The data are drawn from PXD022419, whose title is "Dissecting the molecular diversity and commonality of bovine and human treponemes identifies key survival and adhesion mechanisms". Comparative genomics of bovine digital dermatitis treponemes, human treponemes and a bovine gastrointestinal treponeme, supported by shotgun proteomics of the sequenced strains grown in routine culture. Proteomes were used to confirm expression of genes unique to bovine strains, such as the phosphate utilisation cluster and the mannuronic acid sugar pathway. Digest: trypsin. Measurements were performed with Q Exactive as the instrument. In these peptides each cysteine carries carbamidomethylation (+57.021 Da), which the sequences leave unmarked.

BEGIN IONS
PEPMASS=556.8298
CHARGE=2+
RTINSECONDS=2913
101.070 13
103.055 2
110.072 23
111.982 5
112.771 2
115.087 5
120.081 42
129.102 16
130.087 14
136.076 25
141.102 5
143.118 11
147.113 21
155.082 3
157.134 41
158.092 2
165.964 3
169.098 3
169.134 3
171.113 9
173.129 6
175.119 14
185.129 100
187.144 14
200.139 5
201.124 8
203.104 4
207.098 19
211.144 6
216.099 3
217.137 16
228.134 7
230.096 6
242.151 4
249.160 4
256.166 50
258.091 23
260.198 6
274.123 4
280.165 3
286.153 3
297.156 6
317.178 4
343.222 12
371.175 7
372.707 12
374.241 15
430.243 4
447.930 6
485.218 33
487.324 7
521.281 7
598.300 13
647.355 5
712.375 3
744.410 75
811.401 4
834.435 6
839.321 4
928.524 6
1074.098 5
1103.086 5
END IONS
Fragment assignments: y1 +K 147.113, y2 +I 260.198, y3 +N 374.241, y4 +L 487.324, y5 +C 647.355, y6 +P 744.410, y6^2 372.707, y8 +AL 928.524, b2 +IA 185.129, b3 +A 256.166, y1-H2O 129.102, y1-NH3 130.087, a2 157.134, int(LN-CO) 200.139, int(LP) 211.144, int(LN) 228.134, int(PC-CO) 230.096, int(PC) 258.091, int(CL) 274.123, int(LPC) 371.175, int(PCLN) 485.218, int(PCLNI) 598.300
Likeliest peptide: IAALPCLNIK - high, 99%
Molecular formula: C50H89N13O13S
Calculated mass: 1111.6424 Da
Backbone bonds with an ion: 8 of 9
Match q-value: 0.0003
Stretches of unproven order: I1-A2